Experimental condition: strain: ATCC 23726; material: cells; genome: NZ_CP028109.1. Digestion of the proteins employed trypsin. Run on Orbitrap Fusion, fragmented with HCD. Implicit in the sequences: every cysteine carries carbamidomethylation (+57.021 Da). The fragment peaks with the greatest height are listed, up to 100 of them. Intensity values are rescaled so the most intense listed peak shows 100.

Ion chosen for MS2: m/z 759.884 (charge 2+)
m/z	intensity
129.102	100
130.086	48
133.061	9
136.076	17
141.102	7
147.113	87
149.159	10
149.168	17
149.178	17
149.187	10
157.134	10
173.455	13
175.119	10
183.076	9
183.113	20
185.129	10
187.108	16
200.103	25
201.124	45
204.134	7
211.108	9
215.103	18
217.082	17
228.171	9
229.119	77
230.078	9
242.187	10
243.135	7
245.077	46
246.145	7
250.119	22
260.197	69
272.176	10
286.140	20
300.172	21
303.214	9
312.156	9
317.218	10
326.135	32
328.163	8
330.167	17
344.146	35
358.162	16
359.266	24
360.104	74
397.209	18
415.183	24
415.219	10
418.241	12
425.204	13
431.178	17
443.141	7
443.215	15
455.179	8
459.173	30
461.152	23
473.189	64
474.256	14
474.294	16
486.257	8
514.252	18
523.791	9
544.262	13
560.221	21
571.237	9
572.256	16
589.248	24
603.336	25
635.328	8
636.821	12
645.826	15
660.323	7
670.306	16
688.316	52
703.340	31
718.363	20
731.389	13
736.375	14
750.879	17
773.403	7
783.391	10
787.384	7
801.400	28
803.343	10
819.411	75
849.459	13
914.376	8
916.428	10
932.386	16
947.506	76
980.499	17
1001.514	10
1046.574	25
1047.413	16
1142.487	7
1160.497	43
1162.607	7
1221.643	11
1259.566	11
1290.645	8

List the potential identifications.
IDEDVKTDEDVLK
Probability: 99%
Not ruled out: none close

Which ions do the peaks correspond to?
129.102 → y1-H2O
130.086 → y1-NH3
147.113 → y1
187.108 → internal DV-CO
201.124 → a2
211.108 → b2-H2O
215.103 → internal DV
217.082 → internal TD
228.171 → internal VK
229.119 → b2
242.187 → y2-H2O
245.077 → internal DE
260.197 → y2
326.135 → internal EDV-H2O
330.167 → a3
344.146 → internal EDV
358.162 → b3
359.266 → y3
360.104 → internal DED
455.179 → b4-H2O
459.173 → internal DEDV
461.152 → internal TDED
473.189 → b4
474.256 → y8++
474.294 → y4
523.791 → y9++
544.262 → a5
572.256 → b5
603.336 → y5
636.821 → y11-H2O++
645.826 → y11++
703.340 → y12++
718.363 → y6
750.879 → prec-H2O++
773.403 → a7
783.391 → b7-H2O
801.400 → b7
819.411 → y7
916.428 → b8
947.506 → y8
1046.574 → y9
1142.487 → b10-H2O
1160.497 → b10
1259.566 → b11
1290.645 → y11

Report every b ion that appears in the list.
b2, b3, b4, b5, b7, b8, b10 and b11.